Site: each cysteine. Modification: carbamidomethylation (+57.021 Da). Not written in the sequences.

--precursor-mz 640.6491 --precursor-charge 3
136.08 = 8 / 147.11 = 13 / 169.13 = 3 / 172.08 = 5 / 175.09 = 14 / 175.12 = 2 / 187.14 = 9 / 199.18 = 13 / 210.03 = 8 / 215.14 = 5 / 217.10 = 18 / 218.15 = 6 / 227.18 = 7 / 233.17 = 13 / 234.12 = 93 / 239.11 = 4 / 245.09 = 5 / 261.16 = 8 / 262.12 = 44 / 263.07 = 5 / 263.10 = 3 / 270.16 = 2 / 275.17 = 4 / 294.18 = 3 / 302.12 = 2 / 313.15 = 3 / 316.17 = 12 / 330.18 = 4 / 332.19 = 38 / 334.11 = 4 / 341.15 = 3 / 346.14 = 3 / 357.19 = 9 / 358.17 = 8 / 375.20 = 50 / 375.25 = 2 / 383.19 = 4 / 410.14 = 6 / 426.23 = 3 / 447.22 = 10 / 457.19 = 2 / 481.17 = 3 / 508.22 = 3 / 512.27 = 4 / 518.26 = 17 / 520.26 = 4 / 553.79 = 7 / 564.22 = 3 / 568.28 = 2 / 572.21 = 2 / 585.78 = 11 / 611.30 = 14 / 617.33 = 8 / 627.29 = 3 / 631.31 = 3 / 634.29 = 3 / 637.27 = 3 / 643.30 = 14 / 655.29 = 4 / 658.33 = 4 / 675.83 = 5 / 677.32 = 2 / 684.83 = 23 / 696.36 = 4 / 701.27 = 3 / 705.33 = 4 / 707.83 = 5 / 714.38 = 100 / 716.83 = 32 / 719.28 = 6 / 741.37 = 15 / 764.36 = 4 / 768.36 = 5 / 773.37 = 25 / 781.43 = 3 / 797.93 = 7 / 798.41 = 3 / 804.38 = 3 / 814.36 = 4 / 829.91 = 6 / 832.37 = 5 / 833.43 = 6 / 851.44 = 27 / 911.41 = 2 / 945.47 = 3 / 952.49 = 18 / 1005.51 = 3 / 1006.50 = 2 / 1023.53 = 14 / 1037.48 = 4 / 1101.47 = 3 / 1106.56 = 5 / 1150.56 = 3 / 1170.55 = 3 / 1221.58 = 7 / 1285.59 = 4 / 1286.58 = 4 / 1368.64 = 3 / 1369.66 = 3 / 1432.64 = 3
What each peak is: {"y1+ +K": 147.11, "y2+ +A": 218.15, "y3+ +G": 275.17, "y4+ +G": 332.19, "y5+ +D": 447.22, "y6+ +A": 518.26, "y7+ +V": 617.33, "y8+ +P": 714.38, "y9+ +H": 851.44, "y9++": 426.23, "y10+ +T": 952.49, "y11+ +A": 1023.53, "y11++": 512.27, "y12++ +M(ox)": 585.78, "y13+ +D": 1285.59, "y13++": 643.30, "y14+ +F": 1432.64, "y14++": 716.83, "y15++ +L": 773.37, "y16++ +L": 829.91, "b2+ +NF": 262.12, "b3+ +L": 375.20, "y8-H2O+": 696.36, "y9-H2O+": 833.43, "y11-H2O+": 1005.51, "y11-NH3+": 1006.50, "y12-CH4SO+": 1106.56, "y12-CH4SO++": 553.79, "y13-CH4SO++": 611.30, "y13-H2O++": 634.29, "y14-CH4SO++": 684.83, "y14-H2O++": 707.83, "y15-CH4SO++": 741.37, "y15-H2O++": 764.36, "b2-NH3+": 245.09, "b3-H2O+": 357.19, "b3-NH3+": 358.17, "b11-NH3+": 1286.58, "a2+": 234.12, "internal LL-CO": 199.18, "internal LL": 227.18, "internal FL-CO": 233.17, "internal TH": 239.11, "internal FL": 261.16, "internal DM(ox)": 263.07, "internal FD": 263.10, "internal DM(ox)A": 334.11, "internal PVAD": 383.19, "internal FDM(ox)": 410.14, "internal M(ox)ATH": 457.19, "internal FDM(ox)A": 481.17}
Match: NFLLFDM(ox)ATHPVADGGAK (prob. 0.99)
Mods: oxidation on M7
Chemical formula: C86H130N22O26S
Cleavages seen: 16 of 17

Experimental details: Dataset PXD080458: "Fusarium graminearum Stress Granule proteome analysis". Species sampled: Fusarium graminearum. Sample conditions: extract: stress granule-enriched fraction. The digestion used trypsin. Spectrometer: Q Exactive.